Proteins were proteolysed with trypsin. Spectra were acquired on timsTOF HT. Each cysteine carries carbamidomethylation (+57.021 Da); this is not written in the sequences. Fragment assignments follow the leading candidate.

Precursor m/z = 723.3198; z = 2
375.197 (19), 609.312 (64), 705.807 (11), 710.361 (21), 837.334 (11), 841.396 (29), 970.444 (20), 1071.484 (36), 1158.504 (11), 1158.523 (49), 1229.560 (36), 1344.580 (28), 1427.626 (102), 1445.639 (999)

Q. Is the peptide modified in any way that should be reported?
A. Yes: deamidation on N2.

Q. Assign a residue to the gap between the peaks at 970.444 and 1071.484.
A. Between the peaks lies a gap of 101.040, matching threonine (T), for which the residue mass is 101.048.

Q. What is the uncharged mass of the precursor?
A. Result 1444.625 Da; calc: (m/z − 1.00728) × 2.

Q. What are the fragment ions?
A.
ion	m/z
y4+	375.197
y6+ +PH	609.312
y7+ +T	710.361
y8+ +M	841.396
y9+ +E	970.444
y10+ +T	1071.484
y11+ +S	1158.523
y12+ +A	1229.560
y13+ +N(deam)	1344.580
b8+	837.334
precursor+	1445.639

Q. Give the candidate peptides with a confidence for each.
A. TN(deam)ASTEMTPHGGNK - secure

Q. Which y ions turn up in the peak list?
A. y4, y6, y7, y8, y9, y10, y11, y12 and y13.